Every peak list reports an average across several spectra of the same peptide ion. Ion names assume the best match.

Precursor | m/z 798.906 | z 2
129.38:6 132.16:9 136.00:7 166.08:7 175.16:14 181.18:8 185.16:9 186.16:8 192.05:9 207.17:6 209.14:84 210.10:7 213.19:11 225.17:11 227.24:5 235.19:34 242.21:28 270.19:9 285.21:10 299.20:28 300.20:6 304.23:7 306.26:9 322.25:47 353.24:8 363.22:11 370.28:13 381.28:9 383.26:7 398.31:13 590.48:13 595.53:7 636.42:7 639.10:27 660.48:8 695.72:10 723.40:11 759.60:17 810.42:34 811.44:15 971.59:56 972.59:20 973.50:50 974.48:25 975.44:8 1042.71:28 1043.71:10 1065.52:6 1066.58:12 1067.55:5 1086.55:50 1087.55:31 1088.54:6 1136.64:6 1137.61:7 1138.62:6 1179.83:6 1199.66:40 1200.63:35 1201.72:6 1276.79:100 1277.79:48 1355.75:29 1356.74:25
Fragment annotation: [(175.16, "y1 +R"), (306.26, "y2 +M"), (363.22, "y3 +G"), (636.42, "y6 +SGE"), (723.40, "y7 +S"), (810.42, "y8 +S"), (973.50, "y9 +Y"), (1086.55, "y10 +L"), (1199.66, "y11 +I"), (1355.75, "y13 +GV"), (242.21, "b2 +LQ"), (299.20, "b3 +G"), (398.31, "b4 +V"), (353.24, "y7-H2O²⁺"), (225.17, "b2-NH3"), (381.28, "b4-NH3"), (370.28, "a4"), (136.00, "imm Y"), (811.44, "y8 iso1"), (974.48, "y9 iso1"), (1087.55, "y10 iso1"), (1200.63, "y11 iso1"), (1356.74, "y13 iso1")]
Top candidate: LQGVILYSSSGEGMR [0.99]
Molecular formula: C68H113N19O23S
Calculated mass: 1595.7977 Da
Residues the ladder does not order: L1-Q2, S10-E12

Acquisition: Taxonomy: Zea mays. Precursors were fragmented using HCD. Fragment m/z values are accurate only to about 0.5.